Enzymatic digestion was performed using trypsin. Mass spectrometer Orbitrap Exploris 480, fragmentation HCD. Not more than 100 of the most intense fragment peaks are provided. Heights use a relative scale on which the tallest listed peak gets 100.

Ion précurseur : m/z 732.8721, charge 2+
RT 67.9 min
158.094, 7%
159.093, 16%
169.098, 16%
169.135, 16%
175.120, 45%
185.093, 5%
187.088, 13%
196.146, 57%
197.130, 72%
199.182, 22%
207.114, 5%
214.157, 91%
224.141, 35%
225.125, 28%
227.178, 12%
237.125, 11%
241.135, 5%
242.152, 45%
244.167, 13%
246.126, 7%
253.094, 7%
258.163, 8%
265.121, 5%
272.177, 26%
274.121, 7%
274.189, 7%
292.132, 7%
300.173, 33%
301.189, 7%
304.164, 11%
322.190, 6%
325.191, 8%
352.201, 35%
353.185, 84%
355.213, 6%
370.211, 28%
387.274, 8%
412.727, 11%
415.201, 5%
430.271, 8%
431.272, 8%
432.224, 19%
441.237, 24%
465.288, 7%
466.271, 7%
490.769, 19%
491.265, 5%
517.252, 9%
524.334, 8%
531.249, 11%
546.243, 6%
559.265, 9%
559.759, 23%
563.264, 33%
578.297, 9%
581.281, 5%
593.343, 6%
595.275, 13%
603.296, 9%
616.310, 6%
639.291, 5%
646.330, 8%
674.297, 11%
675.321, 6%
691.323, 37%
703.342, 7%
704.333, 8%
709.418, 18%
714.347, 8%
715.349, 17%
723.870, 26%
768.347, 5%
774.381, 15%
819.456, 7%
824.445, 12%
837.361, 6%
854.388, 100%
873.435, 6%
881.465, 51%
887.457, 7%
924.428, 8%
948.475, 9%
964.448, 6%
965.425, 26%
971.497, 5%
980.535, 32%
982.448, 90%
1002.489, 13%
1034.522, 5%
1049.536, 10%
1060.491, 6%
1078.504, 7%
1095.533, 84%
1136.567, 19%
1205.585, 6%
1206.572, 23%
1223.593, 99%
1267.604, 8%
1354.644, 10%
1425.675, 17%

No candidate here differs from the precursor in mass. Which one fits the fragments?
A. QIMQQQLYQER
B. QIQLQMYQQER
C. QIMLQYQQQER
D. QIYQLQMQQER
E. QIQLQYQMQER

E, i.e. QIQLQYQMQER. Matched b and y ions: 6 for A, 9 for B, 5 for C, 6 for D and 11 for E.

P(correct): 99%
Assigned peaks:
  158.094 y1-NH3
  175.120 y1
  214.157 a2
  224.141 b2-H2O
  225.125 b2-NH3
  242.152 b2
  292.132 int(QY)
  304.164 y2
  352.201 b3-H2O
  353.185 b3-NH3
  370.211 b3
  415.201 y3-NH3
  432.224 y3
  465.288 b4-H2O
  466.271 b4-NH3
  546.243 y4-NH3
  563.264 y4
  593.343 b5-H2O
  603.296 y9-H2O++
  674.297 y5-NH3
  691.323 y5
  723.870 prec-H2O++
  837.361 y6-NH3
  854.388 y6
  965.425 y7-NH3
  982.448 y7
  1078.504 y8-NH3
  1095.533 y8
  1205.585 y9-H2O
  1206.572 y9-NH3
  1223.593 y9
Probable second peptide in the scan: TYTVDIASPSGEAR (2+), giving b2 265.121, y6 616.310, y7 703.342, y8 774.381, b9 948.475, y10 1002.489